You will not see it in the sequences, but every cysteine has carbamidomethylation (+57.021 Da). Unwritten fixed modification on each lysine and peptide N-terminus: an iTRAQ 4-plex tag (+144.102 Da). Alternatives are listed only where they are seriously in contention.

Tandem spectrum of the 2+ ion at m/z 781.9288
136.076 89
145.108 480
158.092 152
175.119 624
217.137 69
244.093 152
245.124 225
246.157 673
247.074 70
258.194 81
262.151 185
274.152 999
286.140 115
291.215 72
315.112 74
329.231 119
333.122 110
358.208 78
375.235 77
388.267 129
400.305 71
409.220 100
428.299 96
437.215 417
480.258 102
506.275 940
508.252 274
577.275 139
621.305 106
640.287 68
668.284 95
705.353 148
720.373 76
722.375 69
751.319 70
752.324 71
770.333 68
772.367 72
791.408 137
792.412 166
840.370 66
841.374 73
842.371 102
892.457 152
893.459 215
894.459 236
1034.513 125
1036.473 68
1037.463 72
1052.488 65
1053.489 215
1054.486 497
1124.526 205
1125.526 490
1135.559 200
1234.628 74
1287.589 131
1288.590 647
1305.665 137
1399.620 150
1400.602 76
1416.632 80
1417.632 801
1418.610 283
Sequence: LAVTSLEGVGESTR
Reliability: highly likely
Other contenders: none in contention
Modifications: only the fixed ones; Calculated monoisotopic mass: 1561.8433 Da; Mass error: -0.2 ppm; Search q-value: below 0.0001; Observed mass: 1561.843 Da; Order not shown by the fragments: S5-E7, G8-T13
Annotated peaks: 175.119 [y1] | 705.353 [y7] | 1034.513 [y10] | 1135.559 [y11] | 1234.628 [y12] | 1305.665 [y13] | 258.194 [b1] | 329.231 [b2] | 428.299 [b3] | 158.092 [y1-NH3] | 400.305 [a3] | 145.108 [whole tag]

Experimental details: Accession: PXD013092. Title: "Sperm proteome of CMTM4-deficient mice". The sample was sourced from Mus musculus. The sample: material: sperm; itraq mix: Cmtm4 knockout and wild type. Protein digestion was performed with trypsin. The peptides were measured on Q Exactive.